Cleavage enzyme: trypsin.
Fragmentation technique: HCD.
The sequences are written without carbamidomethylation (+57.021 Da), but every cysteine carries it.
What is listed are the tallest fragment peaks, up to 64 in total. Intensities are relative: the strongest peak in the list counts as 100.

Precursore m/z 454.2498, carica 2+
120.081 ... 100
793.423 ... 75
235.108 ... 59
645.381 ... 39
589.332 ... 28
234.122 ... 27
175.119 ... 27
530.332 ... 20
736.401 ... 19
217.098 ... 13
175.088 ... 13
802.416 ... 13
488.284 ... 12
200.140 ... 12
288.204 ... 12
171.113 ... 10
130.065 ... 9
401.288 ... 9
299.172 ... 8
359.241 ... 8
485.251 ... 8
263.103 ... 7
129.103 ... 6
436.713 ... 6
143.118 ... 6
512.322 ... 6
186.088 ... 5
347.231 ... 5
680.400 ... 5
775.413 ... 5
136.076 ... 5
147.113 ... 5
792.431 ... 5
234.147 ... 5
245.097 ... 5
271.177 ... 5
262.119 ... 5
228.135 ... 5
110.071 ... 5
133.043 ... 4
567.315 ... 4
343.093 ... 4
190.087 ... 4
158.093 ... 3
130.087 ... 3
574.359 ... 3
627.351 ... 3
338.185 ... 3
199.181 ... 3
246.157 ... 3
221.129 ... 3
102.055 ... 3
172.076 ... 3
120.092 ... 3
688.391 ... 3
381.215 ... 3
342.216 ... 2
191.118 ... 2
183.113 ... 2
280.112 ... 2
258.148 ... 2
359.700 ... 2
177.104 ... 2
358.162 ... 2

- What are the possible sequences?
  DFANIISK (98%)

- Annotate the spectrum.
  - 120.081: imm F
- 129.103: y1-H2O
- 130.087: y1-NH3
- 147.113: y1
- 234.147: y2
- 235.108: a2
- 245.097: b2-H2O
- 263.103: b2
- 299.172: int ANI
- 347.231: y3
- 574.359: y5
Looks chimeric with: IGFTELAR (2+, m/z 453.76): b2 171.113, y1 175.119, y2 246.157, y3 359.241, y4 488.284, y5 589.332, y6 736.401, y7 793.423